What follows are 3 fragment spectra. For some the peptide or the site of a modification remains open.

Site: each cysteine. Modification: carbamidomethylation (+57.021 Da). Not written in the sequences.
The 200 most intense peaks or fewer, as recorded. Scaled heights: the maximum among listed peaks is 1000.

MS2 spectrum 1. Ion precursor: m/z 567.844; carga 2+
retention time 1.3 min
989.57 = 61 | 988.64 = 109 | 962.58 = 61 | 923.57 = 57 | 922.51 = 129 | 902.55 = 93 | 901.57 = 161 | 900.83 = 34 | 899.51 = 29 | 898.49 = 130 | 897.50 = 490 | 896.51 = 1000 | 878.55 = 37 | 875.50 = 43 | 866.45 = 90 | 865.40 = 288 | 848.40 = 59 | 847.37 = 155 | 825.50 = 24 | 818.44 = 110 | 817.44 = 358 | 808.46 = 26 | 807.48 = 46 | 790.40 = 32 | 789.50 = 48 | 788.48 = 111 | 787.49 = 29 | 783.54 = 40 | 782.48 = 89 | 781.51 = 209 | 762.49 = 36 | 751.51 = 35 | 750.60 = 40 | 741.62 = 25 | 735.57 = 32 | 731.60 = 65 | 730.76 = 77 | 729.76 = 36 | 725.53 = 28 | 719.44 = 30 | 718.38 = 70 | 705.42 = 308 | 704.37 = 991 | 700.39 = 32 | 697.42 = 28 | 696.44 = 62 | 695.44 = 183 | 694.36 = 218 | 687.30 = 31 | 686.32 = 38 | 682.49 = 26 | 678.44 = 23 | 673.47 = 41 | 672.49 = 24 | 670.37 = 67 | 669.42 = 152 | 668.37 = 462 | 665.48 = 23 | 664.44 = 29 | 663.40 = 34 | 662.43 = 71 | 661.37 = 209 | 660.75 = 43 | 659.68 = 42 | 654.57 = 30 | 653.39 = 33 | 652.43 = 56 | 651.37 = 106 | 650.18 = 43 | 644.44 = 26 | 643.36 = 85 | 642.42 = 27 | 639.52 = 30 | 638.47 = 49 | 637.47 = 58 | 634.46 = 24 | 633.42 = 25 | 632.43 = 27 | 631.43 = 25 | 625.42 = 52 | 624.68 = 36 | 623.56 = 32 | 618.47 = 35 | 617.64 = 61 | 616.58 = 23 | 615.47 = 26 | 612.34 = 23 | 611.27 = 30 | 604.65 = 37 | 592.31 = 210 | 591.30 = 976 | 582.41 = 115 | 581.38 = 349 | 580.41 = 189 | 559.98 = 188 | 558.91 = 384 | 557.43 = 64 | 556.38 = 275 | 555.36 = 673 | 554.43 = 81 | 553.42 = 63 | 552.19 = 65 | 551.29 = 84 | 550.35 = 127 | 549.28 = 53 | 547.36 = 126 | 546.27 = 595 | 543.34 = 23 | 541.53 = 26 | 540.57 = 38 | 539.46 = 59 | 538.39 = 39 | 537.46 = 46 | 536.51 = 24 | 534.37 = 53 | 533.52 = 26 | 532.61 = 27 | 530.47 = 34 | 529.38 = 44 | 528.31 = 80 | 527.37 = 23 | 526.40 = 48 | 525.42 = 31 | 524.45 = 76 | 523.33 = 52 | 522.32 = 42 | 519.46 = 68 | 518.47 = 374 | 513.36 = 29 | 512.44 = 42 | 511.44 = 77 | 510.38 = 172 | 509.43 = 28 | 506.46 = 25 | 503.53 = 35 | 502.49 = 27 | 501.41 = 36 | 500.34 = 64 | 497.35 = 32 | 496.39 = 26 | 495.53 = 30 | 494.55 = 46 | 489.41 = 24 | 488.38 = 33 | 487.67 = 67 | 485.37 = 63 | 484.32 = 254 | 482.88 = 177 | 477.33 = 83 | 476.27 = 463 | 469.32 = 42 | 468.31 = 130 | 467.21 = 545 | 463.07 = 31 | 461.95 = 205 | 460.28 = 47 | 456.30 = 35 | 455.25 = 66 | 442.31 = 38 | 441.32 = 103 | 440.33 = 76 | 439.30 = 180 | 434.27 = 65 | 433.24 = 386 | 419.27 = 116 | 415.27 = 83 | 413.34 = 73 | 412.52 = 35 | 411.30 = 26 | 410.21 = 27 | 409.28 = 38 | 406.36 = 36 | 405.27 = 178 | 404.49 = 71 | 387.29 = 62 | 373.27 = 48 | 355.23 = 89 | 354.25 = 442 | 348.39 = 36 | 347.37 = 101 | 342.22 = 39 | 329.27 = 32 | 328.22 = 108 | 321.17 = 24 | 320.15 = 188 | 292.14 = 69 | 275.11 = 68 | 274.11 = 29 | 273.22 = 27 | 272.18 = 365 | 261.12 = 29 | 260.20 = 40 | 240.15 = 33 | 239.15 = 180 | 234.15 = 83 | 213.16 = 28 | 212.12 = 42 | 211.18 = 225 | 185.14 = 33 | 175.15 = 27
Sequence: no confident match

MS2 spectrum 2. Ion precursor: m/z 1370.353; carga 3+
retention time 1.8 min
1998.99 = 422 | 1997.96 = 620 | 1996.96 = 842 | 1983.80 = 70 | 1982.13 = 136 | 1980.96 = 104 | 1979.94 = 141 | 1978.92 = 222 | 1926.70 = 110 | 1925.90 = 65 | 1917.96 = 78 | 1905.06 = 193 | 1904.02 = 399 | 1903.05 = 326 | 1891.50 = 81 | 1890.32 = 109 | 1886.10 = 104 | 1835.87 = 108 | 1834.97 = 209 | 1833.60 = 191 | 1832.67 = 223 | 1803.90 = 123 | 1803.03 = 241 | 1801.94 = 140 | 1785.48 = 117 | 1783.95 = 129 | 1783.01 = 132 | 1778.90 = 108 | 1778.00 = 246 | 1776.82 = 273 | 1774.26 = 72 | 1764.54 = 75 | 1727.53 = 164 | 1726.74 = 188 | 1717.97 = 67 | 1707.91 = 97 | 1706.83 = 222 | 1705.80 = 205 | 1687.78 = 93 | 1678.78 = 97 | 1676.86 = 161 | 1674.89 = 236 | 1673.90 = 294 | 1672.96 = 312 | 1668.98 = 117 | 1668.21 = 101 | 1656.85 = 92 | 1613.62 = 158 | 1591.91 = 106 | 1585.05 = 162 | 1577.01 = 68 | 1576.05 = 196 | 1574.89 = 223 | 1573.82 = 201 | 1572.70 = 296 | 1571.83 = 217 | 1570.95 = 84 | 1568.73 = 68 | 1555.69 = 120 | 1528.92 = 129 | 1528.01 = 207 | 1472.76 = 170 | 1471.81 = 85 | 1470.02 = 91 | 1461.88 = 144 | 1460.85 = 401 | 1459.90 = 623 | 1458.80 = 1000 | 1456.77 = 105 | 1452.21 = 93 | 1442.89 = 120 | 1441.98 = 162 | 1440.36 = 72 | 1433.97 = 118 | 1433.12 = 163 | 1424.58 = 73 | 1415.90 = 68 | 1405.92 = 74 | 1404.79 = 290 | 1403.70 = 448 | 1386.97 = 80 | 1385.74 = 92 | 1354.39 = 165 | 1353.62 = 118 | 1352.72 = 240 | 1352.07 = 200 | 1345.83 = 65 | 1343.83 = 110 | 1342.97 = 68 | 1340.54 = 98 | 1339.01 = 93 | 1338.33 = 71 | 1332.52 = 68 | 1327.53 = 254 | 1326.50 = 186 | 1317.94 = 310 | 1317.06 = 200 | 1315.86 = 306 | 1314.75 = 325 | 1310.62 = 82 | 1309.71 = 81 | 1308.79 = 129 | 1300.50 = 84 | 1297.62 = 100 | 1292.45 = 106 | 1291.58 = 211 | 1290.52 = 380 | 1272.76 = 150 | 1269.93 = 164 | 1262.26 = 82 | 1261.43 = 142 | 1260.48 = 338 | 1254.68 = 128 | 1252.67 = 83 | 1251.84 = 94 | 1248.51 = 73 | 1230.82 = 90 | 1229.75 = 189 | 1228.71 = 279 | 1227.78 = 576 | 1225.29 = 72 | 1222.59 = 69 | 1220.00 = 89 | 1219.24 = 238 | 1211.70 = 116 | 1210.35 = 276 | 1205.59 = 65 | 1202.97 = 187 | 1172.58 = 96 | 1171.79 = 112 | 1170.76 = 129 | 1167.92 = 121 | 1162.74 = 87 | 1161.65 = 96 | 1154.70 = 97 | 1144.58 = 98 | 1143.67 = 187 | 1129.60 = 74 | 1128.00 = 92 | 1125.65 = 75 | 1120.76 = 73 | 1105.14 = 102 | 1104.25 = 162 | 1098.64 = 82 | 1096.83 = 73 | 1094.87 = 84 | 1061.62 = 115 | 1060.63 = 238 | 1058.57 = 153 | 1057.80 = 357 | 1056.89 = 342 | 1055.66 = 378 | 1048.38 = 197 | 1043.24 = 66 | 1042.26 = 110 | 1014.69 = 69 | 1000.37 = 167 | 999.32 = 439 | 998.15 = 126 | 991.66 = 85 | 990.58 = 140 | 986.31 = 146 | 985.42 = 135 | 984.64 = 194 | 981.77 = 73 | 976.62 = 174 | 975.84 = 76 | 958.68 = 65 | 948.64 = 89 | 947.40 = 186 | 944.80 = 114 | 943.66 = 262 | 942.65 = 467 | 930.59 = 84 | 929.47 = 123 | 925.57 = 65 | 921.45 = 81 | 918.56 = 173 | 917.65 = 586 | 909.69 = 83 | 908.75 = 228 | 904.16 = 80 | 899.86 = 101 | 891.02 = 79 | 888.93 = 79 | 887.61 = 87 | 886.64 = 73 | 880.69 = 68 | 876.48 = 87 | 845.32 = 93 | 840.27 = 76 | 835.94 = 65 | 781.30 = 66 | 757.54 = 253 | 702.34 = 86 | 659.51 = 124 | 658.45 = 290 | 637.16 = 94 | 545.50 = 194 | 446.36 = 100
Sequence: no reliable match

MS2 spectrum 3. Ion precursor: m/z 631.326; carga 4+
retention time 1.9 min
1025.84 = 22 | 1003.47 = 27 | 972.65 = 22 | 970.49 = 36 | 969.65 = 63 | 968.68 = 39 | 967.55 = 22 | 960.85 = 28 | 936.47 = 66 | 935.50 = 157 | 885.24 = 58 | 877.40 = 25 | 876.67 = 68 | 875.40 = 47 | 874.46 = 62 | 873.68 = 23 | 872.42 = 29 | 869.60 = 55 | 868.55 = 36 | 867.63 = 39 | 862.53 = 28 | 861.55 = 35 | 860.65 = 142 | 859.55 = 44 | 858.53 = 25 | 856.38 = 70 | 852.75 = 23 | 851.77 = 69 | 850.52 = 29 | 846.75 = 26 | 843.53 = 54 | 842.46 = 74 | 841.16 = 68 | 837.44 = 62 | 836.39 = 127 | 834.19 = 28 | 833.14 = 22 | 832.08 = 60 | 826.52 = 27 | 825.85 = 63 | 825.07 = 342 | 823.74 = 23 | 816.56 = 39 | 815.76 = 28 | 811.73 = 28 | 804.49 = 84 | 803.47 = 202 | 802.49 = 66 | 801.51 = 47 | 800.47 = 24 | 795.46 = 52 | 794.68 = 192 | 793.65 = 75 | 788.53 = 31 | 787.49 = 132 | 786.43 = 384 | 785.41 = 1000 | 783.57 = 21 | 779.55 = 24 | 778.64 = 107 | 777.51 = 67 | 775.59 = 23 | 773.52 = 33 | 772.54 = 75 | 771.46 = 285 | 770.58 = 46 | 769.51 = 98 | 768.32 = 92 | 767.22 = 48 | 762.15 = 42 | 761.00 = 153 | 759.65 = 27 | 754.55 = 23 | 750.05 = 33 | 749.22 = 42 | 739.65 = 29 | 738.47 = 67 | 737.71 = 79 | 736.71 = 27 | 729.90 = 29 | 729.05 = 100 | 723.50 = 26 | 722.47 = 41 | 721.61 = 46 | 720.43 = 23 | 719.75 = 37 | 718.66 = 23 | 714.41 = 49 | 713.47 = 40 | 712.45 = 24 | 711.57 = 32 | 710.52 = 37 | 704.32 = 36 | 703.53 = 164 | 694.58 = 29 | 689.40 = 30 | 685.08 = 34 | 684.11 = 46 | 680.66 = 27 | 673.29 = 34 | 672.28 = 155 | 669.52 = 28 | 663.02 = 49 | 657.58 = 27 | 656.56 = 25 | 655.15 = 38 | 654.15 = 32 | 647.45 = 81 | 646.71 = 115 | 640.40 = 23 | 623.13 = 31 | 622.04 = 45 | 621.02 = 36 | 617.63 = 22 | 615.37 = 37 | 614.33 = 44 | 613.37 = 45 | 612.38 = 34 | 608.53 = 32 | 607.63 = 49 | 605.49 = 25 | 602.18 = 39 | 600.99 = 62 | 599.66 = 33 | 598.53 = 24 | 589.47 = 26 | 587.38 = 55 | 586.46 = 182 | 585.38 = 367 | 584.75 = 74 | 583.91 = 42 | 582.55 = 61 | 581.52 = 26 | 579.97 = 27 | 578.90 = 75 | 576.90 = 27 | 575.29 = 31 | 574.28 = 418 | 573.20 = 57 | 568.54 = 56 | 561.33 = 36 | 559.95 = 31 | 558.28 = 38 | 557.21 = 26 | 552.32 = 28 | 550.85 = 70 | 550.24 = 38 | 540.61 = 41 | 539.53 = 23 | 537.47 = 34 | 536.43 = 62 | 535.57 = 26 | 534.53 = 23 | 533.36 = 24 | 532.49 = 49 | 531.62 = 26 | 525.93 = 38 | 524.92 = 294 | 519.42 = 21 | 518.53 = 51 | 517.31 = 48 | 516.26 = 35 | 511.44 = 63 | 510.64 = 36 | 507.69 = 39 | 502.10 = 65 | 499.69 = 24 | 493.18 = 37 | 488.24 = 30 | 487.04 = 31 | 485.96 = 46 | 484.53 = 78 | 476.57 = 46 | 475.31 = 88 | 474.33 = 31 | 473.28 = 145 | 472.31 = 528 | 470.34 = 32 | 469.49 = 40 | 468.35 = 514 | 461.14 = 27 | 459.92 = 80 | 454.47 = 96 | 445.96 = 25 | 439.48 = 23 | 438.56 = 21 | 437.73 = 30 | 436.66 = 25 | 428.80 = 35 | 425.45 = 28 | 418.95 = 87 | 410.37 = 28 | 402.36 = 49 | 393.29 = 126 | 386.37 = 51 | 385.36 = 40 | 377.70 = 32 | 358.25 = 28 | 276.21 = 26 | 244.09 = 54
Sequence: AIHTLWNVLDELDQAW(diox)LPVEK
Reliability: 90%
Elemental formula: C116H176N28O35 | Calculated monoisotopic mass: 2521.2853 Da | Intensity explained: 38% | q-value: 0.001
Identified fragments: y6-H2O or y13-H2O++ (785.41), y4 (472.31), b8++ (468.35), y5 (585.38), b14++ (825.07), b9++ (524.92), y6 (803.47), y13++ (794.68), y5 isotope (586.46), b12++ (703.53), b8 (935.50), b13++ (761.00), y4 isotope (473.28), b15++ (860.65), b7 (836.39), b11++ (646.71), y12-H2O++ (729.05), b7++ (418.95), y6 isotope (804.49), b8 isotope (936.47), y7 (874.46), b7 isotope (837.44), y2 (276.21)

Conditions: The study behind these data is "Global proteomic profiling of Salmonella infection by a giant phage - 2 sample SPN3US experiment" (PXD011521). The peptides result from digestion with trypsin. Measurements were performed with LTQ Orbitrap Velos as the instrument. Fragment masses are of low resolution, good to about 0.5 m/z.